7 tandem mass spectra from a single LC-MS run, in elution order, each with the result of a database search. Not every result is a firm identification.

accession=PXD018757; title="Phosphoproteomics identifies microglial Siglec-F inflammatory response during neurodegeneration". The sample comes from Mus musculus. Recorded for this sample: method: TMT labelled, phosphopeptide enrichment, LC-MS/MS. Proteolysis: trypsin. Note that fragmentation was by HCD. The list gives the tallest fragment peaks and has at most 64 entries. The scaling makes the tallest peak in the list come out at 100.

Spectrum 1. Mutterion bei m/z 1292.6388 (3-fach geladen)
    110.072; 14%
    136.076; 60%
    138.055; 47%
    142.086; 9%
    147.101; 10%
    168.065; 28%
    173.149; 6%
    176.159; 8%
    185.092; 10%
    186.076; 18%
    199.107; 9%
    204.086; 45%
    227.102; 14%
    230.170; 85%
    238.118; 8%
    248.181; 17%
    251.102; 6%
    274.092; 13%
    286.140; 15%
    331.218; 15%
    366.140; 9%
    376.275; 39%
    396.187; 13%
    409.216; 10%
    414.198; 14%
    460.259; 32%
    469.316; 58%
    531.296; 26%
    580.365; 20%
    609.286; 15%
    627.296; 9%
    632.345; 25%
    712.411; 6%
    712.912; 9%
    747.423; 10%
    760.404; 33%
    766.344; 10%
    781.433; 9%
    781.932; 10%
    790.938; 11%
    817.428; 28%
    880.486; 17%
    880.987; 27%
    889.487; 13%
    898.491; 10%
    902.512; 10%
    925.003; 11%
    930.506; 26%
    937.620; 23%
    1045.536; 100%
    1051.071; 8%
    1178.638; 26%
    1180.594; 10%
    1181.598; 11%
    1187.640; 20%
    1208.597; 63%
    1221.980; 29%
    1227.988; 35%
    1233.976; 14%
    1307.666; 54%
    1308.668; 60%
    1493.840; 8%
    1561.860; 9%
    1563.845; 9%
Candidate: [+229.1629]-TEATQGLDYVPSAGTIS[+79.9663]PTSS[+79.9663]LEEDK[+229.1629]GFK[+229.1629] (confidence 20%); else [+229.1629]-TEATQGLDYVPSAGTIS[+79.9663]PTS[+79.9663]SLEEDK[+229.1629]GFK[+229.1629] (confidence 15%); else [+229.1629]-TEATQGLDYVPS[+79.9663]AGTIS[+79.9663]PTSSLEEDK[+229.1629]GFK[+229.1629] (confidence 15%); else [+229.1629]-TEATQGLDYVPSAGTIS[+79.9663]PT[+79.9663]SSLEEDK[+229.1629]GFK[+229.1629] (confidence 10%)
Interpreted peaks for the leading candidate:
m/z 376.275: y_1
m/z 580.365: y_3
m/z 937.620: y_4
m/z 469.316: y_4²⁺
m/z 712.411: y_8²⁺
m/z 331.218: b_1
m/z 460.259: b_2
m/z 531.296: b_3
m/z 632.345: b_4
m/z 760.404: b_5
m/z 817.428: b_6
m/z 930.506: b_7
m/z 1045.536: b_8
m/z 1208.597: b_9
m/z 1307.666: b_10
m/z 889.487: y_12-H3PO4²⁺
m/z 902.512: a_7
m/z 185.092: int. PS
m/z 199.107: int. PT
m/z 286.140: int. GLD
m/z 414.198: int. QGLD
m/z 136.076: imm(Y)
m/z 230.170: cleaved tag
m/z 712.912: y_8²⁺ M+1
m/z 1308.668: b_10 M+1

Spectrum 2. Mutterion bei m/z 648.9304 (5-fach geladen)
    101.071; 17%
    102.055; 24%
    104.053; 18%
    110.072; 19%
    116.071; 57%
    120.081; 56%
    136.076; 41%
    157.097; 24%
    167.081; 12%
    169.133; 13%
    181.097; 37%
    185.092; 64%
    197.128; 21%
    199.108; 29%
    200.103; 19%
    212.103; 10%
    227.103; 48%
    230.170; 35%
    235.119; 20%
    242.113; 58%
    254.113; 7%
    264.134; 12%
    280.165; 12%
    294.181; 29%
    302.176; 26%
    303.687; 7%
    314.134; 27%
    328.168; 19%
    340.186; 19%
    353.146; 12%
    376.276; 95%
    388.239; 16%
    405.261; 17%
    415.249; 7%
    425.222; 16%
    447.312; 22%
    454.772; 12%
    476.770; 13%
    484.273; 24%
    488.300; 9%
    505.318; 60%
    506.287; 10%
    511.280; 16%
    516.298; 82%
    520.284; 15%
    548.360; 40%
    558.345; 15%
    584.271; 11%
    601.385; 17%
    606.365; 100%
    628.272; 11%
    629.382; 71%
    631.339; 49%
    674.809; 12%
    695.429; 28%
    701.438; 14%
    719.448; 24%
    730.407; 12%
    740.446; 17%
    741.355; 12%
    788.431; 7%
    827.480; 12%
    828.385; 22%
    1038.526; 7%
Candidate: [+229.1629]-GTQLPTVS[+79.9663]PSPPVMIPTVPHTEYIEGSP (confidence 30%); else [+229.1629]-GTQLPT[+79.9663]VSPSPPVMIPTVPHTEYIEGSP (confidence 15%); else [+229.1629]-GTQLPTVSPSPPVMIPTVPHTEY[+79.9663]IEGSP (confidence 10%)
Interpreted peaks for the leading candidate:
m/z 116.071: y_1
m/z 388.239: b_2
m/z 516.298: b_3
m/z 629.382: b_4
m/z 827.480: b_6
m/z 185.092: y_2-H2O
m/z 242.113: y_3-H2O
m/z 488.300: a_3
m/z 601.385: a_4
m/z 294.181: int. PPV
m/z 328.168: int. PVM
m/z 425.222: int. PPVM
m/z 628.272: int. PHTEY
m/z 741.355: int. PHTEYI
m/z 101.071: imm(Q)
m/z 102.055: imm(E)
m/z 104.053: imm(M)
m/z 110.072: imm(H)
m/z 136.076: imm(Y)
m/z 230.170: cleaved tag

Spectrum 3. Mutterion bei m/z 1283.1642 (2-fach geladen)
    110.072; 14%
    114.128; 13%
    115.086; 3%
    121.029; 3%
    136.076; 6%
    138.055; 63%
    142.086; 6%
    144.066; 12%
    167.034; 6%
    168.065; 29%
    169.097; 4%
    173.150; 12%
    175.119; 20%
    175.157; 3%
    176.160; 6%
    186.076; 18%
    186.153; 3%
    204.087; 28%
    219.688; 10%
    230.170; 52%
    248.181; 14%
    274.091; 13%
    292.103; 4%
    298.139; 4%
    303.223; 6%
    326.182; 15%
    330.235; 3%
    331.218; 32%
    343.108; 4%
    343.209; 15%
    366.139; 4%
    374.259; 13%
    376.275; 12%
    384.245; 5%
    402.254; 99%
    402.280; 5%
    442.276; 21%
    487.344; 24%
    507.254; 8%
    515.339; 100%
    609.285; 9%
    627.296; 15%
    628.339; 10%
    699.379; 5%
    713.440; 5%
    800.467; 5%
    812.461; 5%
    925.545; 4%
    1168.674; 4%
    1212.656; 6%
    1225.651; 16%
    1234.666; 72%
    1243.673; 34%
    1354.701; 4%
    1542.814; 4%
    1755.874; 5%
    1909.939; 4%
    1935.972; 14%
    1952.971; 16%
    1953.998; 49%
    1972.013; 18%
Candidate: [+229.1629]-TALPTSGS[+79.9663]STGELELLAGEVPAR (confidence 45%); else [+229.1629]-TALPTSGSS[+79.9663]TGELELLAGEVPAR (confidence 30%); else [+229.1629]-TALPTSGSST[+79.9663]GELELLAGEVPAR (confidence 15%); else [+229.1629]-TALPTS[+79.9663]GSSTGELELLAGEVPAR (confidence 5%)
Interpreted peaks for the leading candidate:
m/z 175.119: y_1
m/z 343.209: y_3
m/z 442.276: y_4
m/z 628.339: y_6
m/z 699.379: y_7
m/z 812.461: y_8
m/z 925.545: y_9
m/z 331.218: b_1
m/z 402.254: b_2
m/z 515.339: b_3
m/z 713.440: b_5
m/z 800.467: b_6
m/z 326.182: y_3-NH3
m/z 384.245: b_2-H2O
m/z 303.223: a_1
m/z 374.259: a_2
m/z 487.344: a_3
m/z 230.170: cleaved tag

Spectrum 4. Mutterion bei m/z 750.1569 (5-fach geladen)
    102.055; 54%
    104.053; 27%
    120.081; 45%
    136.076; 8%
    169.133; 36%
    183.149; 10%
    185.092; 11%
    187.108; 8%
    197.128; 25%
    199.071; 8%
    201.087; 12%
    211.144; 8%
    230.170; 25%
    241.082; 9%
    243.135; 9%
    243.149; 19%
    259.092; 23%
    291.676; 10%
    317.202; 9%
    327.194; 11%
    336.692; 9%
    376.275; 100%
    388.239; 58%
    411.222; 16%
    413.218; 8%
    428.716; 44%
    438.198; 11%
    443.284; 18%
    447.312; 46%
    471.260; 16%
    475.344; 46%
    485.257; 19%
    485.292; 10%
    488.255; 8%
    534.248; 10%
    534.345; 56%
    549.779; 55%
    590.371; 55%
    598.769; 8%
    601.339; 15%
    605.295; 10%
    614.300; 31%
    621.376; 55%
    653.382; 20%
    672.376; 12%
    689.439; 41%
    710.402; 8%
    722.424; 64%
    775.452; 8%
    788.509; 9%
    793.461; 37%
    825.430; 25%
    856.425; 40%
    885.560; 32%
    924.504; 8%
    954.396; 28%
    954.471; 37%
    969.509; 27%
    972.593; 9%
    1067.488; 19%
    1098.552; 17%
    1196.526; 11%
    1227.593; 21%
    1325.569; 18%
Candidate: [+229.1629]-SAPPAGDEPLAETES[+79.9663]ES[+79.9663]EAELAGFSPVVDVK[+229.1629] (confidence 25%); else [+229.1629]-SAPPAGDEPLAET[+79.9663]ES[+79.9663]ESEAELAGFSPVVDVK[+229.1629] (confidence 20%); else [+229.1629]-SAPPAGDEPLAET[+79.9663]ESES[+79.9663]EAELAGFSPVVDVK[+229.1629] (confidence 20%); else [+229.1629]-SAPPAGDEPLAETESES[+79.9663]EAELAGFS[+79.9663]PVVDVK[+229.1629] (confidence 10%)
Interpreted peaks for the leading candidate:
m/z 376.275: y_1
m/z 475.344: y_2
m/z 590.371: y_3
m/z 689.439: y_4
m/z 788.509: y_5
m/z 885.560: y_6
m/z 443.284: y_6²⁺
m/z 972.593: y_7
m/z 317.202: b_1
m/z 388.239: b_2
m/z 485.292: b_3
m/z 653.382: b_5
m/z 710.402: b_6
m/z 825.430: b_7
m/z 954.471: b_8
m/z 411.222: int. EPLA
m/z 438.198: int. PPAGD
m/z 102.055: imm(E)
m/z 120.081: imm(F)
m/z 230.170: cleaved tag

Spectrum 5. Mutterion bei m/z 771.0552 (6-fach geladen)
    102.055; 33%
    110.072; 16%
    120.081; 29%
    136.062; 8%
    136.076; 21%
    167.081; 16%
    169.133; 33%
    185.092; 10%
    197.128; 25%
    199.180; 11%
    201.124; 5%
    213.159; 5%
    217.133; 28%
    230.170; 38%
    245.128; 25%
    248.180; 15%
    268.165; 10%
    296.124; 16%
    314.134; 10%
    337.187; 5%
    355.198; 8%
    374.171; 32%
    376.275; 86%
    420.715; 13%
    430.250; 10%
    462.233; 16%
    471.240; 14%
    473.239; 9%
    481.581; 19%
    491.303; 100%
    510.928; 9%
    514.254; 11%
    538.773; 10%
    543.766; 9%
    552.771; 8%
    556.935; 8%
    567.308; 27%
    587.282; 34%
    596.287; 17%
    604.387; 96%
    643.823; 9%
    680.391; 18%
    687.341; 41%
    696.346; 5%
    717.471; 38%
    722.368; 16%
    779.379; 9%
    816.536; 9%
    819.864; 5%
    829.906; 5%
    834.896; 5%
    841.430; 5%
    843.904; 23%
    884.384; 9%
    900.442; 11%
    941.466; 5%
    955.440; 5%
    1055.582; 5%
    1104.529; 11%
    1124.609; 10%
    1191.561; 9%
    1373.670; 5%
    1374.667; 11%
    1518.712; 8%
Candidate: [+229.1629]-AEHIC[+57.0215]TYSLS[+79.9663]PSELPVASVEK[+229.1629]DS[+79.9663]PESPFEVIIDK[+229.1629] (confidence 35%); else [+229.1629]-AEHIC[+57.0215]TYSLS[+79.9663]PSELPVASVEK[+229.1629]DSPES[+79.9663]PFEVIIDK[+229.1629] (confidence 25%); else [+229.1629]-AEHIC[+57.0215]TYSLS[+79.9663]PSELPVAS[+79.9663]VEK[+229.1629]DSPESPFEVIIDK[+229.1629] (confidence 10%)
Interpreted peaks for the leading candidate:
m/z 376.275: y_1
m/z 491.303: y_2
m/z 604.387: y_3
m/z 717.471: y_4
m/z 816.536: y_5
m/z 430.250: b_2
m/z 567.308: b_3
m/z 680.391: b_4
m/z 420.715: b_5²⁺
m/z 941.466: b_6
m/z 471.240: b_6²⁺
m/z 1104.529: b_7
m/z 552.771: b_7²⁺
m/z 1191.561: b_8
m/z 596.287: b_8²⁺
m/z 462.233: b_6-H2O²⁺
m/z 543.766: b_7-H2O²⁺
m/z 587.282: b_8-H2O²⁺
m/z 643.823: b_9-H2O²⁺
m/z 1373.670: b_10-H3PO4
m/z 687.341: b_10-H3PO4²⁺
m/z 779.379: b_12-H3PO4²⁺
m/z 843.904: b_13-H3PO4²⁺
m/z 900.442: b_14-H3PO4²⁺
m/z 167.081: int. PS-H2O
m/z 169.133: int. PV-CO
m/z 185.092: int. PS
m/z 197.128: int. PV
m/z 201.124: int. SL
m/z 213.159: int. VI
m/z 217.133: int. PF-CO
m/z 245.128: int. PF
m/z 268.165: int. PVA
m/z 296.124: int. PSE-H2O
m/z 314.134: int. PSE
m/z 355.198: int. PVAS
m/z 374.171: int. PFE
m/z 473.239: int. PFEV
m/z 102.055: imm(E)
m/z 110.072: imm(H)
m/z 120.081: imm(F)
m/z 136.076: imm(Y)
m/z 230.170: cleaved tag

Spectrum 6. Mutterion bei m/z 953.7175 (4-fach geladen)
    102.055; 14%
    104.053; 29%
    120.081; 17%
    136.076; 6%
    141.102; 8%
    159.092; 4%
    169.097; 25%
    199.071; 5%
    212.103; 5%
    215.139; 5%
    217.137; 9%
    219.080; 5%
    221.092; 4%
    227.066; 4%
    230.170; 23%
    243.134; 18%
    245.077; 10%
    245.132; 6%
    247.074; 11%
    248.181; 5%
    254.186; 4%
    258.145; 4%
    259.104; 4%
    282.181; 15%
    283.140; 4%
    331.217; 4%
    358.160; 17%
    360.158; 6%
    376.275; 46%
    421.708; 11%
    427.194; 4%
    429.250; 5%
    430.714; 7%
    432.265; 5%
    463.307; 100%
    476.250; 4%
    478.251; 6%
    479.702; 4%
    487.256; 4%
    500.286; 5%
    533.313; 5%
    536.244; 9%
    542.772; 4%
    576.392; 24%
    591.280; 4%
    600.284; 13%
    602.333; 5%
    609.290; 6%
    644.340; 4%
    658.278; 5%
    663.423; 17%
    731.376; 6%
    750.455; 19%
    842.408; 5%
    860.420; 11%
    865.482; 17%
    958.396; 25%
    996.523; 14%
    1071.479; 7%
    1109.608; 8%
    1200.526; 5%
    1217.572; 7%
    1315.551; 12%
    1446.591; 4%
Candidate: [+229.1629]-TTTS[+79.9663]EELEDMLESGNPAIFASGIIMDSSISK[+229.1629] (confidence 95%)
PTMs: a TMT 6/10/11-plex tag on the N-terminus, phosphorylation on S4 and a TMT 6/10/11-plex tag on K31 | Theoretical neutral mass: 3810.8238 Da | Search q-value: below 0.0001
Interpreted peaks:
m/z 376.275: y_1
m/z 463.307: y_2
m/z 576.392: y_3
m/z 663.423: y_4
m/z 750.455: y_5
m/z 865.482: y_6
m/z 996.523: y_7
m/z 1109.608: y_8
m/z 331.217: b_1
m/z 432.265: b_2
m/z 533.313: b_3
m/z 958.396: b_6
m/z 1071.479: b_7
m/z 1200.526: b_8
m/z 1315.551: b_9
m/z 1446.591: b_10
m/z 602.333: b_4-H3PO4
m/z 731.376: b_5-H3PO4
m/z 860.420: b_6-H3PO4
m/z 1217.572: b_9-H3PO4
m/z 141.102: int. PA-CO
m/z 169.097: int. PA
m/z 212.103: int. NP
m/z 215.139: int. EL-CO
m/z 217.137: int. ML-CO
m/z 219.080: int. DM-CO
m/z 227.066: int. ED-H2O
m/z 243.134: int. EL
m/z 245.077: int. ED
m/z 245.132: int. ML
m/z 247.074: int. DM
m/z 258.145: int. SGI
m/z 259.104: int. SGN
m/z 282.181: int. PAI
m/z 283.140: int. NPA
m/z 358.160: int. LED
m/z 360.158: int. DML
m/z 429.250: int. PAIF
m/z 500.286: int. PAIFA
m/z 102.055: imm(E)
m/z 104.053: imm(M)
m/z 120.081: imm(F)
m/z 230.170: cleaved tag

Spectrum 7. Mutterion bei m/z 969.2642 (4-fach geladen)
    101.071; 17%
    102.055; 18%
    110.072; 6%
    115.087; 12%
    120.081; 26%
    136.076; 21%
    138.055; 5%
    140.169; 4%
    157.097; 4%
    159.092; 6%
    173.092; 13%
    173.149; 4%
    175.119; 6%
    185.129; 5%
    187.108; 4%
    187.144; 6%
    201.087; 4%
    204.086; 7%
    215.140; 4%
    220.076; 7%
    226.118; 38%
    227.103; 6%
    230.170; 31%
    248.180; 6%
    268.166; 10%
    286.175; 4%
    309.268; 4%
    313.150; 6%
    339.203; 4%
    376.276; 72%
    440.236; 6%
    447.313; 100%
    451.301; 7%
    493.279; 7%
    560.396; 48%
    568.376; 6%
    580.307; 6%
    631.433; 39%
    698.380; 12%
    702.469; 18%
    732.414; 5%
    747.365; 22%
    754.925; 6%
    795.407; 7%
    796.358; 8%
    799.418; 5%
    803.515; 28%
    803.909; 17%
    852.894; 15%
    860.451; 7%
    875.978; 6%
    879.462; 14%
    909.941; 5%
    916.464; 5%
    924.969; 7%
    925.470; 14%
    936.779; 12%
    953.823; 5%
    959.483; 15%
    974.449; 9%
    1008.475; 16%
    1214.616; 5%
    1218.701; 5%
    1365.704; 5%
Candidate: [+229.1629]-RLS[+79.9663]NVSSSGS[+79.9663]INLLESPQLATLAEDVTAALAK[+229.1629] (confidence 30%); else [+229.1629]-RLS[+79.9663]NVSS[+79.9663]SGSINLLESPQLATLAEDVTAALAK[+229.1629] (confidence 20%); else [+229.1629]-RLS[+79.9663]NVSSS[+79.9663]GSINLLESPQLATLAEDVTAALAK[+229.1629] (confidence 20%); else [+229.1629]-RLS[+79.9663]NVS[+79.9663]SSGSINLLESPQLATLAEDVTAALAK[+229.1629] (confidence 10%)
Interpreted peaks for the leading candidate:
m/z 376.276: y_1
m/z 447.313: y_2
m/z 560.396: y_3
m/z 631.433: y_4
m/z 702.469: y_5
m/z 803.515: y_6
m/z 879.462: b_5
m/z 440.236: b_5²⁺
m/z 796.358: b_12²⁺
m/z 852.894: b_13²⁺
m/z 568.376: b_3-H3PO4
m/z 747.365: b_12-H3PO4²⁺
m/z 803.909: b_13-H3PO4²⁺
m/z 860.451: b_14-H3PO4²⁺
m/z 924.969: b_15-H3PO4²⁺
m/z 1008.475: b_16-H2O²⁺
m/z 173.092: int. AT
m/z 185.129: int. LA
m/z 187.108: int. VS
m/z 187.144: int. TL-CO
m/z 201.087: int. AE
m/z 215.140: int. TL
m/z 226.118: int. PQ
m/z 268.166: int. LAT-H2O
m/z 286.175: int. LAT
m/z 313.150: int. SPQ
m/z 339.203: int. PQL
m/z 101.071: imm(Q)
m/z 102.055: imm(E)
m/z 230.170: cleaved tag
m/z 925.470: b_15-H3PO4²⁺ M+1